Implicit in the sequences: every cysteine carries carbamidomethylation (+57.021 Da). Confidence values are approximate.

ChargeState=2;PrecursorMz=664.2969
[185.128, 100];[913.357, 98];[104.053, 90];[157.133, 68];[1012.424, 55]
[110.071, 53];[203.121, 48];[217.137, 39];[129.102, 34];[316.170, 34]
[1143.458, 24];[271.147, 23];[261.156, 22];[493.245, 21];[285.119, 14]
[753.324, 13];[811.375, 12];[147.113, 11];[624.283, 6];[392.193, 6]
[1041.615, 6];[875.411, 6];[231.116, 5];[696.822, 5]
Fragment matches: y1 +K 147.113, y2 +N 261.156, y3 +M 392.193, y4 +T 493.245, y5 +M 624.283, y6 +E 753.324, y7 +C 913.357, y8 +V 1012.424, y9 +M 1143.458, b2 +LA 185.128, b3 +M 316.170, y1-H2O 129.102, a2 157.133, internal MV-CO 203.121, internal MV 231.116, imm M 104.053
Top hit: LAMVCEMTMNK
Probability: 99%
Modified residues: only the fixed ones
Elemental formula: C53H94N14O17S4
Calculated mass: 1326.5804 Da
Backbone bonds with an ion: 9 of 10
Source protein: Ribonuclease R (rnr, Q88DE6)
Position in protein: 360-370
Precursor neutral mass: 1326.579 Da
Order taken from the database: L1-A2

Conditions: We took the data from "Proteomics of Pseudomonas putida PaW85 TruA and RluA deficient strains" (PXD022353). Species sampled: Pseudomonas putida KT2440. The sample: strain: PaW85 (KT2440 isogenic); material: whole cells; genotype: truA deletion; medium: M9 glucose + casamino acids; time: mid-log phase. Proteins were subjected to digestion with trypsin. Tandem mass spectra were obtained on LTQ Orbitrap XL.